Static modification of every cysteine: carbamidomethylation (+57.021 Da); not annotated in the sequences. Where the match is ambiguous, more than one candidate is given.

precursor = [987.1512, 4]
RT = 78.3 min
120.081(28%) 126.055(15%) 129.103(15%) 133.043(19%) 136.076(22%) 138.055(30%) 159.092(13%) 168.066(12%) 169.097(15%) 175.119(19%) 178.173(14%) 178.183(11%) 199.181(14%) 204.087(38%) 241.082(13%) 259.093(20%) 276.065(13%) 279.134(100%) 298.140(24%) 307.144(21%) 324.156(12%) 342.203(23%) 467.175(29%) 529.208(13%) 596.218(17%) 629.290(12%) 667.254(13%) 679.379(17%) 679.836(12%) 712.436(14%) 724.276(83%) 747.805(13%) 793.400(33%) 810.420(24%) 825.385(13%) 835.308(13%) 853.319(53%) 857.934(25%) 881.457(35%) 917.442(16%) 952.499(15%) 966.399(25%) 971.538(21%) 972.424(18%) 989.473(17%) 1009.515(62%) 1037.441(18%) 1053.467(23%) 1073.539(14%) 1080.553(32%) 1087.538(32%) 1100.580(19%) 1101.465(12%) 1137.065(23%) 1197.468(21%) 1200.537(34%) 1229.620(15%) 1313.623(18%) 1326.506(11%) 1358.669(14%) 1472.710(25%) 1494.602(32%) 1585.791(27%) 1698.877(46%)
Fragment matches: 307.144 y2 +CK | 467.175 y3 +C | 596.218 y4 +E | 667.254 y5 +A | 724.276 y6 +G | 853.319 y7 +E | 966.399 y8 +L | 1037.441 y9 +A | 1197.468 y10 +C | 1326.506 y11 +E | 1494.602 y13 +PA | 747.805 y13++ | 342.203 b3 +LLD | 825.385 b7 | 1053.467 b10 +GNG | 1200.537 b11 +F | 1313.623 b12 +I | 129.103 y1-H2O | 835.308 y7-H2O | 199.181 a2 | 298.140 internal PAE | 324.156 internal PPE | 529.208 internal PAECA | 120.081 immonium F | 133.043 immonium C(cam)
ID: LLDPPECGNGFIETGEECDCGTPAECALEGAECCK (strong)
Formula: C158H245N43O63S6
Precursor error: +3.6 ppm
Share of listed intensity explained: 39%
Cleavages seen: 16 of 34
Neutral mass: 3944.576 Da
Residues the ladder does not order: L1-D3, P4-C7, G8-G10, E13-T22, P23-A24, C34-K35

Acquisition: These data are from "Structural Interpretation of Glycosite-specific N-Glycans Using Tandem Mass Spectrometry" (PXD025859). Sample details: organism: Mus musculus; material: brain; treatment: untreated; extract: MAX glycopeptide enrichment. The digest was prepared with trypsin. These are HCD spectra acquired on Orbitrap Fusion Lumos.